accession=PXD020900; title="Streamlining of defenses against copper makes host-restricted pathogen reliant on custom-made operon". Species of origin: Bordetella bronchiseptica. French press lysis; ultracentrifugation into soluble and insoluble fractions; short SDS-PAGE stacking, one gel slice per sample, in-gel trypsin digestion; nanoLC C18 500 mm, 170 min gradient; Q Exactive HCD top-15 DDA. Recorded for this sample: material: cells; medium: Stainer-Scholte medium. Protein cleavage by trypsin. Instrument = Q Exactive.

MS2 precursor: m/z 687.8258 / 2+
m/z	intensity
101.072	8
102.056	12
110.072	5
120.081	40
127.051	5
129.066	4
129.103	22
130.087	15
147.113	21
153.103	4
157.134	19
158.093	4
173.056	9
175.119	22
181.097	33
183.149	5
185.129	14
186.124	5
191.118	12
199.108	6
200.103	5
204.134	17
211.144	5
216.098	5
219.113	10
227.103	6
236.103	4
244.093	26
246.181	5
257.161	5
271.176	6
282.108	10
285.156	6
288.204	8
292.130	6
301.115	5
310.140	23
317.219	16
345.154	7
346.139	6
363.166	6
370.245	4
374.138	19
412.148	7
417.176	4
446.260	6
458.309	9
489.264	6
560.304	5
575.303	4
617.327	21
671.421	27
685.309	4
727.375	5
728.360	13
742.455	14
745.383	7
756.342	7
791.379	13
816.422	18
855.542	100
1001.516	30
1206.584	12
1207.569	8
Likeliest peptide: M[+15.9949]PEPLSEEEAVK (prob. 0.99)
PTMs: oxidation on M1
Elemental formula: C58H95N13O23S
Monoisotopic mass: 1373.6384 Da
Cleavages seen: 7 of 11
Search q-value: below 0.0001
Precursor neutral mass: 1373.637 Da
Residues whose order the peaks leave open: M1-E3, P4-L5, S6-E7
Annotation: 102.056: immonium E | 129.103: y1-H2O | 130.087: y1-NH3 | 147.113: y1 | 181.097: b2-CH4SO | 246.181: y2 | 310.140: b3-CH4SO | 317.219: y3 | 346.139: a3 | 374.138: b3 | 446.260: y4 | 575.303: y5 | 791.379: y7 | 1001.516: y9